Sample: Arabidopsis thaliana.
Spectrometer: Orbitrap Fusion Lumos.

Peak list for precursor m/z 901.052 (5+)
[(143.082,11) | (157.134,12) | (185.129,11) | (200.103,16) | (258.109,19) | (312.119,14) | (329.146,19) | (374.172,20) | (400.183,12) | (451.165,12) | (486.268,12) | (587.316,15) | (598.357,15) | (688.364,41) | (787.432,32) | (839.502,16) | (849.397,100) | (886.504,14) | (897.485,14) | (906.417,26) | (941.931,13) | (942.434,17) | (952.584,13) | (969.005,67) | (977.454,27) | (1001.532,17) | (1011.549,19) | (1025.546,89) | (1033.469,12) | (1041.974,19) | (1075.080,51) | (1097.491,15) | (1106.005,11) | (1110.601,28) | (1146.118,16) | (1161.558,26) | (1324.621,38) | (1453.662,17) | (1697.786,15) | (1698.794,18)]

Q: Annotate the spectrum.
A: y4+ 486.268 | y5+ +T 587.316 | y6+ +T 688.364 | y7+ +V 787.432 | y8+ +V 886.504 | y9+ +D 1001.532 | y10+ +C[Carbamidomethyl] 1161.558 | y11+ +Y 1324.621 | y12+ +E 1453.662 | y14+ +PF 1697.786 | y14++ 849.397 | y15++ +N 906.417 | y16++ +A 941.931 | y17++ +A 977.454 | y18++ +E 1041.974 | y19++ +Q 1106.005 | b2+ +AI 185.129 | b6+ 598.357 | b9+ +GAL 839.502 | b10+ +L 952.584 | b19++ 969.005 | b20++ +L 1025.546 | b21++ +V 1075.080 | b22++ +A 1110.601 | b23++ +A 1146.118 | y18-NH3++ 1033.469 | y19-NH3++ 1097.491 | a2+ 157.134 | int. AA 143.082 | int. AQ 200.103 | int. QE 258.109 | int. AQE 329.146 | int. PFE 374.172 | int. AAQE 400.183 | y16++ isotope 942.434 | y14+ isotope 1698.794

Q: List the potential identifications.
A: AIADKVGALLLC[Carbamidomethyl]DMAHISGLVAAQEAANPFEYC[Carbamidomethyl]DVVTTTTHK
Confidence: 0.99

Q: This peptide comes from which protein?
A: Serine hydroxymethyltransferase 4 (SHM4, O23254), residues 203 to 244.

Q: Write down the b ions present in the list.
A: b2, b6, b9, b10, b19, b20, b21, b22 and b23.

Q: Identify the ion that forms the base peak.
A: m/z 849.397 = y14++; the last 14 residues (PFEYCDVVTTTTHK), charge 2+.

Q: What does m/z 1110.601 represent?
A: The ion b22++ gives the peak at m/z 1110.601; it corresponds to the first 22 residues (AIADKVGALLLCDMAHISGLVA), charge 2+.